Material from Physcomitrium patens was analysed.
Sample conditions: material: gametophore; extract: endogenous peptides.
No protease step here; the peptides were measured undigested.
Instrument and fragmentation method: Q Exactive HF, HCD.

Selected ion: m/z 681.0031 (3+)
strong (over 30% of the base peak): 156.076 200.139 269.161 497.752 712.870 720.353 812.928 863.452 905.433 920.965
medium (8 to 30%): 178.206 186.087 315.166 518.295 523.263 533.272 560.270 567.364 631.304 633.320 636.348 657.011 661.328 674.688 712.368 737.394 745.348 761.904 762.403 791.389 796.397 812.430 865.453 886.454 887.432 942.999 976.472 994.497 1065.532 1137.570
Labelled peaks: y6 (518.295), y7 +D (633.320), y8 +S (720.353), y9 +A (791.389), y10 +N (905.433), y11 +A (976.472), b5 (523.263), b6 +L (636.348), b7 +T (737.394), b8 +Q (865.453), b9 +E (994.497), b9^2+ (497.752), b10 +A (1065.532), b10^2+ (533.272), b13^2+ +ANA (661.328), b11-NH3^2+ (560.270)
Proposed peptide: SVHQALTQEAANASDSAKAAA 0.99
Elemental formula: C83H137N27O33; Monoisotopic mass: 2039.9872 Da; Share of listed intensity explained: 36%; Backbone bonds with an ion: 11 of 20; Source protein: Uncharacterized protein (LOC112275582, A9U1X9); Location: 284-304; Species: Physcomitrium patens; Measured neutral mass: 2039.987 Da